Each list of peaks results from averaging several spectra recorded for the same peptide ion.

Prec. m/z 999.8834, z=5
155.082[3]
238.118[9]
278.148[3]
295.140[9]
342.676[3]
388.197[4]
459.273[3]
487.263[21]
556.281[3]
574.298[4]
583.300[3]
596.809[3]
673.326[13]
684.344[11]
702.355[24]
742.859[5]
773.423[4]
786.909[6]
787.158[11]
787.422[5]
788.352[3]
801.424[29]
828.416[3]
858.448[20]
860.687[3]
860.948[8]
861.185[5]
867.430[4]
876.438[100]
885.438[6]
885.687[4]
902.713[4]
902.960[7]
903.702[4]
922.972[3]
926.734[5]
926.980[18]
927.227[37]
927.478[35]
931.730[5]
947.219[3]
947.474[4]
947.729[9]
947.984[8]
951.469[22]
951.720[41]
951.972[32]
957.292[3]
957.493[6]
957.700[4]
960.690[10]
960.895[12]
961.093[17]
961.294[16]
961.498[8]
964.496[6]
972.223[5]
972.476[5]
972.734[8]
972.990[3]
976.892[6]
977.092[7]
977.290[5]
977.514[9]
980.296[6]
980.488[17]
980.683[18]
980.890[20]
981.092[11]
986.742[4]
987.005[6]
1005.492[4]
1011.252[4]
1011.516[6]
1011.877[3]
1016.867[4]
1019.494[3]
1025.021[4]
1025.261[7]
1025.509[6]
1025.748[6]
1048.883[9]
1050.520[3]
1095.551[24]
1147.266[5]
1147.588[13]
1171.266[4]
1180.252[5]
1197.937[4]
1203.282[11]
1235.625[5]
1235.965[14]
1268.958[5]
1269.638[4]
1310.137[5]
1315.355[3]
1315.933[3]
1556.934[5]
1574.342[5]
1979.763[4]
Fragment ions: b3 at 388.197, a4 at 459.273, b4 at 487.263, b5-H2O at 556.281, b5 at 574.298, y6 at 673.326, b6-H2O at 684.344, b6 at 702.355, y13++ at 742.859, a7 at 773.423, y7 at 788.352, b7 at 801.424, b8 at 858.448, y16-H2O++ at 867.430, y16++ at 876.438, y26+++ at 964.496, precursor-H3PO4^5 at 980.296, precursor-H3PO4^5 M+1 at 980.488, precursor-H3PO4^5 M+2 at 980.683, precursor-H3PO4^5 M+3 at 980.890, y19++ at 1019.494, y28+++ at 1048.883, b11-H3PO4 at 1095.551, y33+++ at 1235.965, y25++ at 1310.137
Possible peptides: {"[+144.1021]-GEGVSQVGPGT[+79.9663]PPAPES[+79.9663]PRK[+144.1021]PISGVQGNDPGISLPQRDDGESQPR": 0.70, "[+144.1021]-GEGVSQVGPGT[+79.9663]PPAPESPRK[+144.1021]PIS[+79.9663]GVQGNDPGISLPQRDDGESQPR": 0.15, "something unlisted": 0.15}
The fragments leave the site open.
Protein: 182 kDa tankyrase-1-binding protein (Tnks1bp1, P58871)
Location: 523-567
Protein's organism: Mus musculus

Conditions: In terms of species, the sample is from Mus musculus. Fragmentation by HCD.